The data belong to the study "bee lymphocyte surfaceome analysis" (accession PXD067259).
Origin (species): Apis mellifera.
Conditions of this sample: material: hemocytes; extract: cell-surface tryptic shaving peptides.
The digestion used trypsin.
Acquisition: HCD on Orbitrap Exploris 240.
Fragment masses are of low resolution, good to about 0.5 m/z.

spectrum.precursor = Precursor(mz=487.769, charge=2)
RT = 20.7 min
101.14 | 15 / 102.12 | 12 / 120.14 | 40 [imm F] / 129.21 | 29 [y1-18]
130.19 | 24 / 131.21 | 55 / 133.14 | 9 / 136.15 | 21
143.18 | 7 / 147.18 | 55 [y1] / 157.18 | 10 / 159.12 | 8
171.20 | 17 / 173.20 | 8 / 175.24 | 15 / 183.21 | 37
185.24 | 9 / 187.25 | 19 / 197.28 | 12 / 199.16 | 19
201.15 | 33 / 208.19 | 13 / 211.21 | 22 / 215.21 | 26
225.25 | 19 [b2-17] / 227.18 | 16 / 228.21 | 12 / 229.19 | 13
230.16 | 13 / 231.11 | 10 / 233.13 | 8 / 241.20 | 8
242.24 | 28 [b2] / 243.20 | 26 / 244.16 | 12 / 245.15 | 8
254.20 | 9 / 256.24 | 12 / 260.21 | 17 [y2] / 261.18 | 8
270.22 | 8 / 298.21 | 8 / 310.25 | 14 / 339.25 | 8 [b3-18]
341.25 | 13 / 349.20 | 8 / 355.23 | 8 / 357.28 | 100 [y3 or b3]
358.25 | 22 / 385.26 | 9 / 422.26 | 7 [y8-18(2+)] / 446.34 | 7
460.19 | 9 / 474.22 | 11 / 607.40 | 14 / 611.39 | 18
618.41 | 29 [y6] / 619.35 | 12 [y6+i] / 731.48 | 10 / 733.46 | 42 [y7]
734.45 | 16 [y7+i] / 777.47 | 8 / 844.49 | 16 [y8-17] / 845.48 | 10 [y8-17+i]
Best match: LQDGGFPIK (confident)
Bonds covered: 4 of 8
Protein match: Protein disulfide-isomerase (LOC551435, A0A7M7SQD3)
Location: 71-79
Neutral mass: 973.523 Da